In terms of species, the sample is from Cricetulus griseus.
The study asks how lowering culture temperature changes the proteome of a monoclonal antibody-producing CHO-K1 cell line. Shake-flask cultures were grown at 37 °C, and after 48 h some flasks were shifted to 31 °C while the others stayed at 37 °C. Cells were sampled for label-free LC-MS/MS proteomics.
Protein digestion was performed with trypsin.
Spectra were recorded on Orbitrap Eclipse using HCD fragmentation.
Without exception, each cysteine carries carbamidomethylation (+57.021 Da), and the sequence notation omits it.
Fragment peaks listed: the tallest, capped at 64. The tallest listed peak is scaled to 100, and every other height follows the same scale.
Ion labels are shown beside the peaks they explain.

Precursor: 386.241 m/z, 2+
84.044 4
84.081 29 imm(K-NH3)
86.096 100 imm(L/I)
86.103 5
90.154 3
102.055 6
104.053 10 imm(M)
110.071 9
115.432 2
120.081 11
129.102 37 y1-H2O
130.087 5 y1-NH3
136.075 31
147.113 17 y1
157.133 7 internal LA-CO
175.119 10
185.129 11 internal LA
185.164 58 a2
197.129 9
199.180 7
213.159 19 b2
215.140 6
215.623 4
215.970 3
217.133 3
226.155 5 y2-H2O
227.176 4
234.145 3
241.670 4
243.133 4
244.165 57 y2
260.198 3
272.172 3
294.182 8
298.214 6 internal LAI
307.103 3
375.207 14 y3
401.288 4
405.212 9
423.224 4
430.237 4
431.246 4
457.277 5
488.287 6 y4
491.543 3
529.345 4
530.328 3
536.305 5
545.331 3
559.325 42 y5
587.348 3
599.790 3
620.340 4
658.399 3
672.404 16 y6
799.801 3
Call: VLAIMPK (confident, 99%)
Modified residues: none
Backbone bonds with an ion: 6 of 6
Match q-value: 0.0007
Neutral mass: 770.467 Da
Another precursor seems to contribute: SKGIAYIEFK (3+, m/z 385.88): y2 294.182, y3 423.224, b5 457.277, y4 536.305, b6 620.340